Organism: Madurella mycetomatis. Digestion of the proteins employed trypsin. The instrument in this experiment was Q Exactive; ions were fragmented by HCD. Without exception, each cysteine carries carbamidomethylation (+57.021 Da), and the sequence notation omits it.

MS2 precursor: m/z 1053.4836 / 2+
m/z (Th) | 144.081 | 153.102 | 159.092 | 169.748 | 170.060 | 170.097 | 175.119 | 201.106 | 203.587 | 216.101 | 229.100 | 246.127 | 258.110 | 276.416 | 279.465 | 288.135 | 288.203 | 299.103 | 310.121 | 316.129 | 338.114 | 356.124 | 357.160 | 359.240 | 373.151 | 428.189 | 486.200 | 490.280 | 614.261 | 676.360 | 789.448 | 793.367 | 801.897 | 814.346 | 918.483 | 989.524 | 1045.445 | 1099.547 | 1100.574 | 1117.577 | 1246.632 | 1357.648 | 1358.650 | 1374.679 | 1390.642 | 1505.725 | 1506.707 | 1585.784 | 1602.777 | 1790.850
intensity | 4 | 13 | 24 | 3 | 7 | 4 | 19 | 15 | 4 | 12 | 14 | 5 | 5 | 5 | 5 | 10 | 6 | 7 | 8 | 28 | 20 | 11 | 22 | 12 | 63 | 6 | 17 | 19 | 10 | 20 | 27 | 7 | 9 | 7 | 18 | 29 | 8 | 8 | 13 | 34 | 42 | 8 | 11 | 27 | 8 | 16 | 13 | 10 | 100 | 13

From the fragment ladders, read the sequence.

Converting the precursor at m/z 1053.4836 (2+) to neutral mass gives 2104.953 Da.

y series, C-terminal end first, starting from the mass of water plus a proton (19.018):
y1 175.119: +156.101 = R
y2 288.203: +113.084 = L/I
y3 359.240: +71.037 = A
y4 490.280: +131.040 = M
y5 676.360: +186.080 = W
y6 789.448: +113.088 = L/I
y7 918.483: +129.035 = E
y8 989.524: +71.041 = A
y9 1117.577: +128.053 = Q
y10 1246.632: +129.055 = E
y11 1374.679: +128.047 = Q
y12 1505.725: +131.046 = M
y13 1602.777: +97.052 = P
y15 1790.850: +188.073 = a gap consistent with G + M, or S + T
From the end of the y ladder to the whole peptide (MH+): 315.11 = a gap consistent with E + W

The b ladder begins at 1.007 (a proton) and is read from the N-terminus:
b2 316.129: +315.122 = a gap consistent with E + W
b3 373.151: +57.022 = G

Given the precursor mass, the b ion at 373.151 and the y ion at 1602.777 break bonds that are 131.04 apart: M

Reading, N- to C-terminus: {315.122}GMPMQEQAELWMALR (unresolved stretches are given as masses). L = Leu or Ile.

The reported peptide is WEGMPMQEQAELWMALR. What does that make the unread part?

The gap of 315.122 is WE, calculated 315.122.
Whole peptide: calculated 2104.953 Da, measured 2104.953.

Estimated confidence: confident
Peak assignments: y1 (175.119), y2 (288.203), y3 (359.240), y4 (490.280), y5 (676.360), y6 (789.448), y7 (918.483), y8 (989.524), y9 (1117.577), y10 (1246.632), y11 (1374.679), y12 (1505.725), y13 (1602.777), y13++ (801.897), y15 (1790.850), b2 (316.129), b3 (373.151), y11-NH3 (1357.648), a2 (288.135), int. MP-CO (201.106), int. MP (229.100), int. QE (258.110), int. PMQ (357.160), int. PMQE (486.200), int. PMQEQ (614.261), imm. W (159.092), y11-NH3 M+1 (1358.650)